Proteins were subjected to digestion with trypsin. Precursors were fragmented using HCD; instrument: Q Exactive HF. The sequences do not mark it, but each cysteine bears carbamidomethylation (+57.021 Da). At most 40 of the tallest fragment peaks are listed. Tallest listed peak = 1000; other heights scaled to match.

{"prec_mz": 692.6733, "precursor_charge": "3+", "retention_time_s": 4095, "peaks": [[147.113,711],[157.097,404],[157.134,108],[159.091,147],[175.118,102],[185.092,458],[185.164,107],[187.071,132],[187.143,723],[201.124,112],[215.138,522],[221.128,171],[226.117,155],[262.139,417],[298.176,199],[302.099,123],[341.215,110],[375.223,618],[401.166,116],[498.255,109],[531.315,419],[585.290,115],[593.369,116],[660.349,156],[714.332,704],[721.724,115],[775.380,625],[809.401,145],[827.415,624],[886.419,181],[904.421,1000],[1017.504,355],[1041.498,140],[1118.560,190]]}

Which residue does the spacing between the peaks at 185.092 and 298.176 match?
The difference is 113.084, which corresponds to leucine or isoleucine (L/I), residue mass 113.084.

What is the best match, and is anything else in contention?
SPLSAEELMTIEDEGVLDK (firm)

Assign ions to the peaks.
| m/z | ion |
|---|---|
| 147.113 | y1 |
| 157.097 | a2 |
| 185.092 | b2 |
| 187.071 | internal EG |
| 187.143 | internal TI-CO |
| 201.124 | internal LS |
| 215.138 | internal TI |
| 262.139 | y2 |
| 298.176 | b3 |
| 302.099 | internal DEG |
| 375.223 | y3 |
| 401.166 | internal DEGV |
| 498.255 | internal PLSAE |
| 531.315 | y5 |
| 585.290 | b6 |
| 660.349 | y6 |
| 714.332 | b7 |
| 775.380 | y7 |
| 809.401 | b8-H2O |
| 827.415 | b8 |
| 886.419 | y8-H2O |
| 904.421 | y8 |
| 1017.504 | y9 |
| 1041.498 | b10-H2O |
| 1118.560 | y10 |

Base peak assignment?
m/z 904.421 is assigned as y8, that is, the last 8 residues (EDEGVLDK), charge 1+.

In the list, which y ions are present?
y1, y2, y3, y5, y6, y7, y8, y9 and y10.